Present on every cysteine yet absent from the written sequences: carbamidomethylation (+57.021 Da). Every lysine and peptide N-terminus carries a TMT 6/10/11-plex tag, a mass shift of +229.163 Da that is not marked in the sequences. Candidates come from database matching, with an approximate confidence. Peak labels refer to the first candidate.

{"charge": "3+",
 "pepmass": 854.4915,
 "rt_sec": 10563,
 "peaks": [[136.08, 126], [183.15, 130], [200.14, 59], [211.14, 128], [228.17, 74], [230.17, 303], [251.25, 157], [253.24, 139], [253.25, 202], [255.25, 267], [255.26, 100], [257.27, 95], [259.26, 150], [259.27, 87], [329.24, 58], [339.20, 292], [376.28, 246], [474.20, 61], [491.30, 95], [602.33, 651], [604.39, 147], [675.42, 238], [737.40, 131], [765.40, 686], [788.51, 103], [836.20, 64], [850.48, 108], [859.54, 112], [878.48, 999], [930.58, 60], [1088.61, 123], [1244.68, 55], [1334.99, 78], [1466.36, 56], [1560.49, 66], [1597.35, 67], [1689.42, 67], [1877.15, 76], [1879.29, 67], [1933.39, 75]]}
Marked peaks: [(376.28, "y(1)"), (491.30, "y(2)"), (604.39, "y(3)"), (675.42, "y(4)"), (788.51, "y(5)"), (859.54, "y(6)"), (930.58, "y(7)"), (329.24, "b(1)"), (602.33, "b(4)"), (765.40, "b(5)"), (878.48, "b(6)"), (1088.61, "b(8)"), (737.40, "a(5)"), (850.48, "a(6)"), (183.15, "internal LP-CO"), (211.14, "internal LP"), (339.20, "internal PLQ"), (136.08, "immonium Y"), (230.17, "cleaved tag")]
Top hit: VSADYLPLQVSGATAAIALDK, 0.99
Theoretical neutral mass: 2560.4518 Da | Precursor mass error: +0.3 ppm | Share of listed intensity explained: 70% | Backbone bonds with an ion: 12 of 20 | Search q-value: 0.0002 | Measured neutral mass: 2560.453 Da | Order not fixed by the main ion series: S2-D4, P7-L8, Q9-T14

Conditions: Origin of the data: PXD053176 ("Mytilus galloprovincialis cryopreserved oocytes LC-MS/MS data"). Source species: Mytilus galloprovincialis. Conditions of this sample: material: oocytes; multiplexed conditions: seawater control, DMSO 1.5 M, ethylene glycol 1.5 M, each cryoprotectant with flash freezing or monitored slow freezing; fraction: 6. Protease used: trypsin. Which instrument? LTQ Orbitrap Elite.